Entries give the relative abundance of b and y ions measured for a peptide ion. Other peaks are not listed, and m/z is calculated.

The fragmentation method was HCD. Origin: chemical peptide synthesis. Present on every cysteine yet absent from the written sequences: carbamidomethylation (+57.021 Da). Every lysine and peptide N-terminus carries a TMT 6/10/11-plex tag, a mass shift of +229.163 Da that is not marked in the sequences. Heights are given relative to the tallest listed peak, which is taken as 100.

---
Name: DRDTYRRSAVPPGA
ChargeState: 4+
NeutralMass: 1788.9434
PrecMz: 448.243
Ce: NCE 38
moz: [147.08,244.13,251.15,308.67,341.18,345.20,392.22,398.22,427.23,430.56,450.91,483.93,516.28,518.77,548.63,567.64,587.82,598.32,616.33,640.34,645.33,675.86,717.37]
I: [2,50,8,29,37,45,6,15,26,16,100,56,11,8,3,3,3,3,19,3,6,10,8]
label: ["y2","y3","b2 2+","b3 2+","y4","b1","y11 3+","b7 3+","b8 3+","y12 3+","b9 3+","b10 3+","b11 3+","b6 2+","b12 3+","b13 3+","y11 2+","y7","b3","b8 2+","y12 2+","b9 2+","b4"]

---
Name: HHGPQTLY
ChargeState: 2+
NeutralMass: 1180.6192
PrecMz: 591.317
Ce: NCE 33
moz: [295.17,329.68,367.23,393.71,444.24,500.78,504.29,561.31,621.32,678.35,786.42,815.40]
I: [6,6,36,100,94,48,61,39,9,6,15,15]
label: ["y2","b4 2+","b1","b5 2+","b6 2+","b7 2+","b2","b3","y5","y6","b5","y7"]

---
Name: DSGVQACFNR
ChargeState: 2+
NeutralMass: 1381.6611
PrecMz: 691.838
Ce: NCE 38
moz: [175.12,289.16,345.20,432.23,436.23,489.25,588.32,596.26,667.30,716.38,787.41,795.36,894.43,947.45,951.45,1038.48,1094.51,1208.56]
I: [53,12,70,18,11,41,66,10,21,70,62,13,8,33,16,100,9,21]
label: ["y1","y2","b1","b2","y3","b3","b4","y4","y5","b5","b6","y6","y7","b7","y8","y9","b8","b9"]